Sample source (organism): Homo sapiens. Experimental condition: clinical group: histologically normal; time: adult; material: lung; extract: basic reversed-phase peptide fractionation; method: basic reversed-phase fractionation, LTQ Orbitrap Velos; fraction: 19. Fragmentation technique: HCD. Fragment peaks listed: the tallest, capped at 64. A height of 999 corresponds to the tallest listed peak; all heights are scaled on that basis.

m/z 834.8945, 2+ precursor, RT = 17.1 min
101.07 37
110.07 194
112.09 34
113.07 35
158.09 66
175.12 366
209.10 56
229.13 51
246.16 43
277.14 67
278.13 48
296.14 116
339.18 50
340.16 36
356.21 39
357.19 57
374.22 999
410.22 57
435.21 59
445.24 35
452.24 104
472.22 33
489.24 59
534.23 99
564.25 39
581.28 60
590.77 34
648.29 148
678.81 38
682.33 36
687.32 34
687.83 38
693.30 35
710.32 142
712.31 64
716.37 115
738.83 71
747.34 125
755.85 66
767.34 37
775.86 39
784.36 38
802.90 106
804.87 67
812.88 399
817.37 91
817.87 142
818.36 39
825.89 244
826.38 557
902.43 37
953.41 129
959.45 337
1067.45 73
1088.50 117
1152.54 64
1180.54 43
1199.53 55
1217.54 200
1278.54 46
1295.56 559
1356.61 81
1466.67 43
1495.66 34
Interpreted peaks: 175.12 = y1 | 246.16 = y2 | 374.22 = y3 | 489.24 = y4 | 716.37 = y6 | 902.43 = y8 | 959.45 = y9 | 1088.50 = y10 | 1217.54 = y11 | 687.32 = y12++ | 755.85 = y13++ | 784.36 = y14++ | 296.14 = b3 | 452.24 = b4 | 581.28 = b5 | 710.32 = b6 | 767.34 = b7 | 953.41 = b9 | 1067.45 = b10 | 534.23 = b10++ | 1180.54 = b11 | 590.77 = b11++ | 1295.56 = b12 | 648.29 = b12++ | 712.31 = b13++ | 158.09 = y1-NH3 | 229.13 = y2-NH3 | 356.21 = y3-H2O | 357.19 = y3-NH3 | 472.22 = y4-NH3 | 1199.53 = y11-H2O | 1356.61 = y12-NH3 | 678.81 = y12-NH3++ | 747.34 = y13-NH3++ | 775.86 = y14-NH3++ | 278.13 = b3-H2O | 435.21 = b4-NH3 | 564.25 = b5-NH3 | 693.30 = b6-NH3 | 1278.54 = b12-NH3 | 738.83 = b14-H2O++ | 682.33 = a6 | 1152.54 = a11 | 825.89 = prec-H2O++ | 826.38 = prec-NH3++ | 101.07 = Q immonium | 110.07 = H immonium | 112.09 = R-NH3 immonium | 687.83 = y12++ isotope
Proposed sequence: TGHREEGGENLDQAR, 99%
Modifications: none; Share of listed intensity explained: 83%; Backbone bonds with an ion: 13 of 14; Protein match: Annexin A6 (ANXA6, P08133); Position in protein: 506-520; Residues whose order the peaks leave open: G8-E9